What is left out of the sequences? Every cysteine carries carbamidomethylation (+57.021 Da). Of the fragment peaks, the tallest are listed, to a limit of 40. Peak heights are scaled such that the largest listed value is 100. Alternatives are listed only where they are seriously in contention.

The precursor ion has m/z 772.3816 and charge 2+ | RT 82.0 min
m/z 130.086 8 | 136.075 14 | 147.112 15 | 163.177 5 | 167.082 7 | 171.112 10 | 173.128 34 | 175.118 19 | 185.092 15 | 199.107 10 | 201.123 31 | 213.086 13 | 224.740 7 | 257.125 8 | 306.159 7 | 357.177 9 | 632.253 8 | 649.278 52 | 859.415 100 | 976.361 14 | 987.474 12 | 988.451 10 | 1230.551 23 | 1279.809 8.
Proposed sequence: TVLDQQPIPMMDR
Chance of being right: 99%
Alternative assignments: none close
Modifications: none | Error: -3.1 ppm | Backbone bonds with an ion: 6 of 12 | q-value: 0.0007 | From protein: Rod cGMP-specific 3',5'-cyclic phosphodiesterase subunit beta (PDE6B, P35913) | Neutral mass: 1542.749 Da | Order taken from the database: T1-V2, D4-Q5, P7-I8, P9-D12
Annotated peaks: {"a2+": 173.128, "y1+": 175.118, "b2+": 201.123, "int. QQ": 257.125, "int. LDQ": 357.177, "y5-NH3+": 632.253, "y5+": 649.278, "y7+": 859.415, "y8+": 987.474, "y10+": 1230.551}

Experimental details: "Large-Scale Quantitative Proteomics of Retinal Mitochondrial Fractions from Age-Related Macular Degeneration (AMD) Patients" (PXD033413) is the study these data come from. The sample derives from Homo sapiens. Label-free quantitative proteomics of organelle (mitochondria)-enriched fractions of retinal pigment epithelium from human donor eyes, comparing donors without AMD (Minnesota Grading System stage 1) with donors with early AMD (stage 2). The aim is to find dysregulation of the RPE mitochondrial proteome during the transition from healthy aging to early AMD. Peptides were generated by digestion with trypsin. Tandem mass spectra were obtained on Orbitrap Fusion Lumos.